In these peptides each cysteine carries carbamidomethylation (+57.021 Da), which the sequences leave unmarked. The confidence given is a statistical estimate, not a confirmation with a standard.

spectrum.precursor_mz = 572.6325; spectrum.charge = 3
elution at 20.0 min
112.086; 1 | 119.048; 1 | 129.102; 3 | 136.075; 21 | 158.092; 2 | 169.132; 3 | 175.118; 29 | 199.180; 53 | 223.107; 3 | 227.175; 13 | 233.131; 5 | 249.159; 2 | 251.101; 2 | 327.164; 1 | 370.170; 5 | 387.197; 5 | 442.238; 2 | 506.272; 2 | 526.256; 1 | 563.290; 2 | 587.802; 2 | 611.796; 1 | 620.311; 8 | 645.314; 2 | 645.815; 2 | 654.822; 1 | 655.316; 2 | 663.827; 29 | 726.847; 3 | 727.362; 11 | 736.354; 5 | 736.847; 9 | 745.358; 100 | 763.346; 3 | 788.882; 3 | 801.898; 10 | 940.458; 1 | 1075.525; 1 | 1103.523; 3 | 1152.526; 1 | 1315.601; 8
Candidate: LIYSNNQRPSGVPDR - 0.99
Calculated monoisotopic mass: 1714.8751 Da
Matched intensity: 85%
Measured neutral mass: 1714.876 Da
Residues the ladder does not order: R8-V12, P13-D14
Fragment annotation: 745.358 y13^2, 199.180 a2, 663.827 y12^2, 175.118 y1, 136.075 immonium Y, 227.175 b2, 801.898 y14^2, 736.847 y13-17^2, 620.311 y11^2, 370.170 y3-17, 387.197 y3, 736.354 y13-18^2, 223.107 int(YS-28), 506.272 y9^2, 655.316 y12-17^2, 563.290 y10^2, 251.101 int(YS), 158.092 y1-17, 442.238 y8^2, 611.796 y11-17^2, 112.086 immonium R-17, 526.256 y5-17, 654.822 y12-18^2

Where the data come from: Taxonomy: Homo sapiens. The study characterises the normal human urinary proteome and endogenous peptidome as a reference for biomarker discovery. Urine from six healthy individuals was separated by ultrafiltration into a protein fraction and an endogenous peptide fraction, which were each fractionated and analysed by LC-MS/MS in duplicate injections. Sample details: material: urine; clinical group: healthy; extract: protein fraction (ultrafiltration retentate, digested); fraction: fraction 6; method: LC-MS/MS, Q Exactive. Precursor fragmentation: HCD.